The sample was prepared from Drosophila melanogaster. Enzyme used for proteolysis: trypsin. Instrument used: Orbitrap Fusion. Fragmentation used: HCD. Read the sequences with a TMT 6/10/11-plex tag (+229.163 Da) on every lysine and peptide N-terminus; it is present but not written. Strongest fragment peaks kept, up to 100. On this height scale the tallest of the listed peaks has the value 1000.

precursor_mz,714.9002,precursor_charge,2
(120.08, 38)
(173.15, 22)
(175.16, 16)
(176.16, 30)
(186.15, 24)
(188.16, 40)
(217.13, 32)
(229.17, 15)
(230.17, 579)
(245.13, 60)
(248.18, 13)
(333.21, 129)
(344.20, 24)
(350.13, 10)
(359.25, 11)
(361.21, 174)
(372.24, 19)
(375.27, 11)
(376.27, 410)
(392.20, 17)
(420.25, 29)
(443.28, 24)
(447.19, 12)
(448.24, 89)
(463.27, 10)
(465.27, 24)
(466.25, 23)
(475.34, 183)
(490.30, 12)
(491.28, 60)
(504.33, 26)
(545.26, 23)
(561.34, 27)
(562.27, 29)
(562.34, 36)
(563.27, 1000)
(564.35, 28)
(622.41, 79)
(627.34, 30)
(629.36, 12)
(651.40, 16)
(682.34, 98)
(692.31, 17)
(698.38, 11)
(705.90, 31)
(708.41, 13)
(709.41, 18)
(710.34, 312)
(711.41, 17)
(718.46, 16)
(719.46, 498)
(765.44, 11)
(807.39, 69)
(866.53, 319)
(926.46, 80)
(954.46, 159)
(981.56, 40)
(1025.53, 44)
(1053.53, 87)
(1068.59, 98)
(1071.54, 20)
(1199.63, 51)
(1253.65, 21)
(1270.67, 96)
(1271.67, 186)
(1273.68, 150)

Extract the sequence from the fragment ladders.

The 2+ precursor at m/z 714.9002 corresponds to a neutral mass of 1427.786 Da.

y-ion series, C-terminus onward, starting at 19.018 (water plus a proton):
y1 376.27: +357.25 = K(+229.16)
y2 475.34: +99.07 = V
y3 622.41: +147.07 = F
y4 719.46: +97.05 = P
y5 866.53: +147.07 = F
y6 981.56: +115.03 = D
y7 1068.59: +87.03 = S
From: last y ion; to: whole peptide (MH+); difference: 360.20 = M with the terminal +229.16

b series read N-terminus first; origin at a proton (1.007):
b1 361.21: +360.20 = M with the terminal +229.16
b2 448.24: +87.03 = S
b3 563.27: +115.03 = D
b4 710.34: +147.07 = F
b5 807.39: +97.05 = P
b6 954.46: +147.07 = F
b7 1053.53: +99.07 = V
Interval from the last b ion to the full peptide (MH+ less H2O): 357.25 = K(+229.16)

Calculated mass 1427.789 Da; matched peptide MSDFPFVK.

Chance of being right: 99%
Annotated peaks: Imm-F 120.08 | int FP-CO 217.13 | cleaved tag 230.17 | int FP 245.13 | a1+ 333.21 | int PFV 344.20 | int SDF 350.13 | y1-NH3+ 359.25 | b1+ 361.21 | y1+ 376.27 | int FPF 392.20 | a2+ 420.25 | int SDFP 447.19 | b2+ 448.24 | y2+ 475.34 | y6++ 491.28 | b3-H2O+ 545.26 | b3+ 563.27 | y3+ 622.41 | a4+ 682.34 | precursor-H2O++ 705.90 | b4+ 710.34 | y4+ 719.46 | b5+ 807.39 | y5+ 866.53 | a6+ 926.46 | b6+ 954.46 | y6+ 981.56 | a7+ 1025.53 | b7+ 1053.53 | y7+ 1068.59
Probable co-eluting peptide: AAAWSIGSDGSFNFQK (3+, m/z 715.38): b2+ 372.24 | b3+ 443.28 | y2+ 504.33 | b4+ 629.36 | y3+ 651.40 | y4+ 765.44